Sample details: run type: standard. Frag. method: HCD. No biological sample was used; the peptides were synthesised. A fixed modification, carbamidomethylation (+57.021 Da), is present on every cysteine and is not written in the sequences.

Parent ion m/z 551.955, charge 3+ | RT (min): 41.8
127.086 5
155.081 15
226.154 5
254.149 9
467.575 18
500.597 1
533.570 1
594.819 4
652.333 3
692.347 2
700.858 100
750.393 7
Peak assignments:
a2 127.09
b2 155.08
a3 226.15
b3 254.15
y12+++ 467.58
y13+++ 500.60
y10++ 594.82
y11++ 652.33
y12-NH3++ 692.35
y12++ 700.86
y13++ 750.39
ID: GPVPDSAVCMLVRPR (confidence 90%)
PTMs: only the fixed ones; Chemical formula: C70H120N22O20S2; Share of listed intensity explained: 99%; Bond coverage: 4 of 14